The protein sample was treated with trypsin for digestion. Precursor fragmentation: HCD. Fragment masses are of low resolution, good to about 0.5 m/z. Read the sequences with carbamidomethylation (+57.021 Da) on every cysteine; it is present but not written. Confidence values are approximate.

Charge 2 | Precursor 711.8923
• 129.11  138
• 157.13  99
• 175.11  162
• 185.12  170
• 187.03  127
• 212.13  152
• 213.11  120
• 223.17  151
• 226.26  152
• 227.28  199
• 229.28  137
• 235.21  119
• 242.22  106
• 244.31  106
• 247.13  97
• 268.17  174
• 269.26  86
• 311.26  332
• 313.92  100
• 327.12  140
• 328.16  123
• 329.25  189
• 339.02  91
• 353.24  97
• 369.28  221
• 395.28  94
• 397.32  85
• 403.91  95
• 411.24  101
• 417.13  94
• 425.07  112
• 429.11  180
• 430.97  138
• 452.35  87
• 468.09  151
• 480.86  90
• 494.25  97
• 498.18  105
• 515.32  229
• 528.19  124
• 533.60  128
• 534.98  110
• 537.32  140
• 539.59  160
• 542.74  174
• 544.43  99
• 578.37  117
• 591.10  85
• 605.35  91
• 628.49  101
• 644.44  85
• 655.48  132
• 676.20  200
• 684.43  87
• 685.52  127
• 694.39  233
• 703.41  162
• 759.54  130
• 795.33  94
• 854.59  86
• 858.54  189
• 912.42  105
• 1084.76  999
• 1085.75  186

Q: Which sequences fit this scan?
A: LGPAPEVMLSGVPR
Est. probability: 0.99

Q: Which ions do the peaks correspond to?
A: 175.11: y1, 515.32: y5, 628.49: y6, 759.54: y7, 858.54: y8, 494.25: y9^2+, 1084.76: y10, 578.37: y11^2+, 655.48: y13^2+, 268.17: b3, 795.33: b8, 157.13: y1-H2O, 353.24: y3-H2O, 411.24: y4-NH3, 311.26: a4, 537.32: a6, 1085.75: y10 isotope

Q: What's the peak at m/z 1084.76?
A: That's y10 at m/z 1084.76, in other words the last 10 residues (PEVMLSGVPR), charge 1+.

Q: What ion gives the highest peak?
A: Identity of m/z 1084.76: y10 - the last 10 residues (PEVMLSGVPR), charge 1+.